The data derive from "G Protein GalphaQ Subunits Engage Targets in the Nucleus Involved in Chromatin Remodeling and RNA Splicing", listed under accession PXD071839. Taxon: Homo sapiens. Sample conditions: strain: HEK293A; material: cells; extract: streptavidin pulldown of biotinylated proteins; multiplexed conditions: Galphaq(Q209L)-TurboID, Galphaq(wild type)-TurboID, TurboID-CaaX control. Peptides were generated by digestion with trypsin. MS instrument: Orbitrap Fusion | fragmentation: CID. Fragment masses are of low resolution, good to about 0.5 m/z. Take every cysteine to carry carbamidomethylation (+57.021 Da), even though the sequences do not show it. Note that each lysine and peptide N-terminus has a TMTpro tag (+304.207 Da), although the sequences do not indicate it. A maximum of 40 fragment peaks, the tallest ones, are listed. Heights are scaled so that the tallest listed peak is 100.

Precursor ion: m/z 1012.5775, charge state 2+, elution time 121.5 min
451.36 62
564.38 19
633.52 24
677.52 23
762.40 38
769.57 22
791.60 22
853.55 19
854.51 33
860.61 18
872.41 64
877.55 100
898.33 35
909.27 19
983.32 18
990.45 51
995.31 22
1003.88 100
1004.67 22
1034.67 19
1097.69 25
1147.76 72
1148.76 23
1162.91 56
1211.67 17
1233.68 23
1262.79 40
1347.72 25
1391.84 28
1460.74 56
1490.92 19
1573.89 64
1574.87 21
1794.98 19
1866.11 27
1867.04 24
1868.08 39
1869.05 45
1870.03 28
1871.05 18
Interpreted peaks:
| m/z | ion |
|---|---|
| 1003.88 | prec-H2O^2 |
| 877.55 | b5 |
| 1147.76 | y7 |
| 1573.89 | b11 |
| 451.36 | y1 |
| 1460.74 | b10 |
| 990.45 | b6 |
| 1262.79 | y8 |
| 762.40 | b4 |
| 1391.84 | y9 |
| 1347.72 | b9 |
| 633.52 | b3 |
| 1148.76 | y7 M+1 |
| 1233.68 | b8 |
| 677.52 | y3 |
| 791.60 | y4 |
| 1574.87 | b11 M+1 |
| 564.38 | y2 |
| 1034.67 | y6 |
| 1490.92 | y10 |
| 860.61 | b5-NH3 |
First choice: TQVEDLNENLLK (prob. 99%)
Elemental formula: C76[13C]14H152N18[15N]4O29; Monoisotopic mass: 2023.1447 Da; Error: -2.1 ppm; Share of listed intensity explained: 61%; Bond coverage: 9 of 11; Protein match: Centrosomal protein of 290 kDa (CEP290, O15078); Neutral mass: 2023.140 Da